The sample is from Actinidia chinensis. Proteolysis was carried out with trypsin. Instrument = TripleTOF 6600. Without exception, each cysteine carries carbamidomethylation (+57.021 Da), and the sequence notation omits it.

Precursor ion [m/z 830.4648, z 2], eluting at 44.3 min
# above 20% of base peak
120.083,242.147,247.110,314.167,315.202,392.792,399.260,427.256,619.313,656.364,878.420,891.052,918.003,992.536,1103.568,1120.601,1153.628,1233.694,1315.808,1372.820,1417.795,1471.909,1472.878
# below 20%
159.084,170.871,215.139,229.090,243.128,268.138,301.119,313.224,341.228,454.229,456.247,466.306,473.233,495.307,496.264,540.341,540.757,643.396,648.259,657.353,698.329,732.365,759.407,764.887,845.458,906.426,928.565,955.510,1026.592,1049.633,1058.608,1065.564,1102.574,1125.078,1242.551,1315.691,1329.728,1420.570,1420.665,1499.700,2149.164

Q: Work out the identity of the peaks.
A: y10 at 1120.60 | y9 at 992.54 | b3 at 314.17 | b4 at 427.26 | b10-NH3 at 1153.63 | y11 at 1233.69 | immonium F at 120.08 | a4 at 399.26 | y10-NH3 at 1103.57 | y13 at 1417.80 | y6 at 619.31 | a2 at 215.14 | y8 at 845.46 | b8 at 928.57 | y5-NH3 at 473.23 | b5 at 540.34 | y10-H2O at 1102.57 | y12-NH3 at 1329.73

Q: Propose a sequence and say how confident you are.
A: IEALIQFILEQGASK (99%)

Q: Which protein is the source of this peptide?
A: glutamate--tRNA ligase (CEY00_Acc18768, A0A2R6QIG1), residues 496 to 510 (other genes whose proteins hold it: 1).

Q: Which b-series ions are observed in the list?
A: b3, b4, b5 and b8.

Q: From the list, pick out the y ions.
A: y6, y8, y9, y10, y11 and y13.